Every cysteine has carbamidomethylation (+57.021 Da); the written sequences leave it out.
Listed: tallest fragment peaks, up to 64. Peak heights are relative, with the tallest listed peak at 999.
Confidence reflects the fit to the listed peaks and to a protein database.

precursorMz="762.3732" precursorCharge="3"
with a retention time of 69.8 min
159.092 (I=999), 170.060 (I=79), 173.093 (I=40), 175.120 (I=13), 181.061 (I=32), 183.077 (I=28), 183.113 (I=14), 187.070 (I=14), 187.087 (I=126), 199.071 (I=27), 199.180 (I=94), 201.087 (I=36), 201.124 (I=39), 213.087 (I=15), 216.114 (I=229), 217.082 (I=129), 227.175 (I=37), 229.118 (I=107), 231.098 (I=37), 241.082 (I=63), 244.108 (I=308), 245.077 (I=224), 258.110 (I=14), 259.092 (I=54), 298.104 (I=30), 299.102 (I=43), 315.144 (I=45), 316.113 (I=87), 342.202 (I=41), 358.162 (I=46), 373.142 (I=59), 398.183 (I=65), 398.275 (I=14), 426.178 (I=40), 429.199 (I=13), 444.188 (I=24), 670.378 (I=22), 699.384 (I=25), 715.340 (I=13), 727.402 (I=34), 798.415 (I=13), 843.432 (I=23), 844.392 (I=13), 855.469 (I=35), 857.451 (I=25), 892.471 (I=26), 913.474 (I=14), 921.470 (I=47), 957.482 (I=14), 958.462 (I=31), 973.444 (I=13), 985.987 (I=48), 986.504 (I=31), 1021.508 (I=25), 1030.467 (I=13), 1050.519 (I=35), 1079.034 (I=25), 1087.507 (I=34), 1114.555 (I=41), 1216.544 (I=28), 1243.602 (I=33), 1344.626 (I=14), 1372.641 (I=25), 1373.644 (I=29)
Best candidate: DAADEWLARVGLPGSGDRM[+15.9949]PR
Confidence: 90%
Elemental formula: C96H153N31O32S
Calculated monoisotopic mass: 2284.1019 Da
Mass error: -1.8 ppm
Matched intensity: 31%
Bond coverage: 5 of 20
Labelled peaks:
W immonium: 159.09
y1: 175.12
b2: 187.07
b3: 258.11
int(ADE-H2O): 298.10
int(ADE): 316.11
b4: 373.14
y16 2+: 892.47

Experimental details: Source species: Microbacterium sp. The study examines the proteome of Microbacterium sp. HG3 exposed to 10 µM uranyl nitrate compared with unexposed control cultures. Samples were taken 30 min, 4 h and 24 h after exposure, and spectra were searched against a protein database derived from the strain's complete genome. Conditions of this sample: strain: HG3. The protein sample was treated with trypsin for digestion. Acquired on Q Exactive HF.